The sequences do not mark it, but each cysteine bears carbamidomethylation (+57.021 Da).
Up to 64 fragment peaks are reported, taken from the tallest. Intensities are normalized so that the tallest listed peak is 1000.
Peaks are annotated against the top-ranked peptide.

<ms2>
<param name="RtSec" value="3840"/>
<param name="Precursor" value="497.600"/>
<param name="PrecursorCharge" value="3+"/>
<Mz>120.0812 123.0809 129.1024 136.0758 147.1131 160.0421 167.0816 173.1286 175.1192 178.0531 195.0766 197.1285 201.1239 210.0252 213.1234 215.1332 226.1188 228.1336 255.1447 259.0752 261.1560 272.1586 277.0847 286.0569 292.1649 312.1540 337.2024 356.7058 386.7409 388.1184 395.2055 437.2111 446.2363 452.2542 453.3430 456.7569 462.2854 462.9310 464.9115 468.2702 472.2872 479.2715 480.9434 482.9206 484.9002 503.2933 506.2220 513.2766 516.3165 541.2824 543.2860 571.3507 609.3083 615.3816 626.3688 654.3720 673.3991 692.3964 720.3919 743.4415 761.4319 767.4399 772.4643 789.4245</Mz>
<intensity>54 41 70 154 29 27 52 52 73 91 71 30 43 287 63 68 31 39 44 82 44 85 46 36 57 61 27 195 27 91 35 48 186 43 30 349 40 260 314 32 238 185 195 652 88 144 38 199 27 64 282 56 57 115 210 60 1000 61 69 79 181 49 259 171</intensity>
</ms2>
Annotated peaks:
y1	147.11
y3	261.16
y5	503.29
y7	673.40
y7++	337.20
y8	772.46
y8++	386.74
b2	277.08
y1-H2O	129.10
b2-H2O	259.08
b3-H2O	388.12
Best match: EM(+15.99)ELSLVGLNKGGK [0.90]
Molecular formula: C63H111N17O22S | Calculated mass: 1489.7810 Da | From protein: Uncharacterized protein (CHLRE_17g708250v5, A8IR89) | Residues: 26-39 | Species: Chlamydomonas reinhardtii | Stretches of unproven order: E1-M2, E3-L6, G8-L9, N10-K11

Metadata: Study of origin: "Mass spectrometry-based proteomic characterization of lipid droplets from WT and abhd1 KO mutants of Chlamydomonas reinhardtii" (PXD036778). In terms of species, the sample is from Chlamydomonas reinhardtii. Sample details: material: isolated lipid droplets; treatment: nitrogen starvation; genotype: abhd1-2 knockout. Protein cleavage by trypsin. The peptides were measured on Q Exactive HF.